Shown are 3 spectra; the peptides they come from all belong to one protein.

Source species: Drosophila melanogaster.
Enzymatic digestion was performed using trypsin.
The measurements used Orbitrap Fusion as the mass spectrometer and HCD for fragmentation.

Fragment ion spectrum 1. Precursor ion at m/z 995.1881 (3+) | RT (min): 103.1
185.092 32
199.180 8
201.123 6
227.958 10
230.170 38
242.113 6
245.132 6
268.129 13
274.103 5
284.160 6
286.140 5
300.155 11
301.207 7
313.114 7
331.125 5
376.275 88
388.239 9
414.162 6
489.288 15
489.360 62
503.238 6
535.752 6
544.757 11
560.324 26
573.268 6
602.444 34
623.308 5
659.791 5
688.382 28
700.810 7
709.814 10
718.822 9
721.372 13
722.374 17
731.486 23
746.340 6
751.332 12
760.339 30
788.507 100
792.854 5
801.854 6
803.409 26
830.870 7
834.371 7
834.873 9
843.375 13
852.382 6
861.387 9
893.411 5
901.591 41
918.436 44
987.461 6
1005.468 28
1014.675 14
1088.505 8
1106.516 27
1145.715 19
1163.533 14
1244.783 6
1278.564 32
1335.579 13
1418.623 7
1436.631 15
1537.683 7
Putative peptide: (+229.16)-ASTAQDDSTGDGTTTTVMLIGELLK(+229.16)
Estimated confidence: high, 99%
Close rivals: none
Ions assigned:
201.123,TV internal
230.170,intact tag
245.132,ML internal
274.103,TGD internal
300.155,IGE internal
301.207,b1
331.125,TGDG internal
376.275,y1
388.239,b2
489.288,b3
489.360,y2
560.324,b4
602.444,y3
688.382,b5
731.486,y4
788.507,y5
803.409,b6
901.591,y6
918.436,b7
987.461,b8-H2O
1005.468,b8
1014.675,y7
1088.505,b9-H2O
1106.516,b9
1145.715,y8
1163.533,b10
1244.783,y9
1278.564,b11
1335.579,b12
1418.623,b13-H2O
1436.631,b13
1537.683,b14

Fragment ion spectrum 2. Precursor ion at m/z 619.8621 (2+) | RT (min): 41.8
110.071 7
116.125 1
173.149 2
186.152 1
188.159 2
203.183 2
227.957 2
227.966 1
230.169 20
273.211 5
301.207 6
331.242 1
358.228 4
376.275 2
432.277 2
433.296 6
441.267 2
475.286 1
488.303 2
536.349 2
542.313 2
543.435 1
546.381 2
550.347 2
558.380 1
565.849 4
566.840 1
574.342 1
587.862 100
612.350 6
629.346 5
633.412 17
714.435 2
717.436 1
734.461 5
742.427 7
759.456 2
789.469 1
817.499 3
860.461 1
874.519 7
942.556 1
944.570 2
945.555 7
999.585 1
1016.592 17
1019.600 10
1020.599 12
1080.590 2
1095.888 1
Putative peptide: (+229.16)-AGM(+15.99)TSLK(+229.16)G
Estimated confidence: high, 99%
Close rivals: none
Ions assigned:
230.169,intact tag
273.211,a1
301.207,b1
358.228,b2
433.296,y2
441.267,b3-CH4SO
542.313,b4-CH4SO
546.381,y3
587.862,precursor-CH4SO^2
629.346,b5-CH4SO
633.412,y4
717.436,y5-NH3
734.461,y5
742.427,b6-CH4SO
817.499,y6-CH4SO
874.519,y7-CH4SO

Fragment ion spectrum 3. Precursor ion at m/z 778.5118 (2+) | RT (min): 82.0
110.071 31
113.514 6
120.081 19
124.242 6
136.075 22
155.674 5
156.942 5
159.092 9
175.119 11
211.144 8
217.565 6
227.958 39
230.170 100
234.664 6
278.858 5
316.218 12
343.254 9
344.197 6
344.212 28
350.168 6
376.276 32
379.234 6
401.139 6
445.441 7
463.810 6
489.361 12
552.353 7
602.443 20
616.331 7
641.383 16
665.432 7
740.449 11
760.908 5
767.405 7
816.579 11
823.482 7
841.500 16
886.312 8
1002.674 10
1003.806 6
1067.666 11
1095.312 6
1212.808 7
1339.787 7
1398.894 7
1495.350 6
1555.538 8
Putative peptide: (+229.16)-NPLSVTILIK(+229.16)
Estimated confidence: high, 99%
Close rivals: none
Ions assigned:
230.170,intact tag
316.218,a1
344.212,b1
376.276,y1
489.361,y2
602.443,y3
641.383,b4
740.449,b5
816.579,y5
823.482,b6-H2O
841.500,b6
1002.674,y7
1067.666,b8
1212.808,y9

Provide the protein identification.
Chaperonin containing TCP1 subunit 6 (CCT6, Q9VXQ5).

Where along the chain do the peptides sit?
ASTAQDDSTGDGTTTTVMLIGELLK (80-104), NPLSVTILIK (370-379), AGMTSLKG (526-533).

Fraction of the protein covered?
8% coverage, from 43 of 533 residues.